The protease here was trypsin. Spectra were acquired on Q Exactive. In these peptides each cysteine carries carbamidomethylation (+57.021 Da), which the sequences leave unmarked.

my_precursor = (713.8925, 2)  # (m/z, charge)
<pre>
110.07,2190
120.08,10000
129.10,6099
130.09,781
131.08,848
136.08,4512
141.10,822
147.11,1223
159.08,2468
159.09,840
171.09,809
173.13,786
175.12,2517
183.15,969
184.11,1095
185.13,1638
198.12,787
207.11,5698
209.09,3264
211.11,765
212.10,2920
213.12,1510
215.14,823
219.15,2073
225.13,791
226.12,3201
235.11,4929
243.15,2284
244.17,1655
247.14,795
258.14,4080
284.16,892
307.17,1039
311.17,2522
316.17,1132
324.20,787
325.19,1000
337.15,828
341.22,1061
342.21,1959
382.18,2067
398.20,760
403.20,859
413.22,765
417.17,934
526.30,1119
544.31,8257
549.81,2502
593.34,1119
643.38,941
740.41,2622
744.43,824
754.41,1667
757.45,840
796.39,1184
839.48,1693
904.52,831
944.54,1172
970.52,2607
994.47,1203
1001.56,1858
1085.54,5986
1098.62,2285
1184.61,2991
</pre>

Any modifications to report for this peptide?
No, there is none to report.

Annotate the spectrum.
[(147.11, "y1"), (244.17, "y2"), (757.45, "y7"), (904.52, "y8"), (1001.56, "y9"), (1098.62, "y10"), (549.81, "y10^2"), (159.08, "b2"), (258.14, "b3"), (129.10, "y1-18"), (130.09, "y1-17"), (311.17, "b4-18"), (131.08, "a2"), (316.17, "internal PFA"), (413.22, "internal APPF"), (526.30, "internal PPFAL"), (120.08, "immonium F")]

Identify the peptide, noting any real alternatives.
#1 SAVAPPFALLDTPK, probability 90%

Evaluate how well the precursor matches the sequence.
m/z (calc) = 713.9007; error = -11.4 ppm.

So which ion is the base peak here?
The peak at m/z 120.08 belongs to immonium F, i.e. the immonium ion of phenylalanine.

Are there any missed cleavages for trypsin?
The peptide contains none.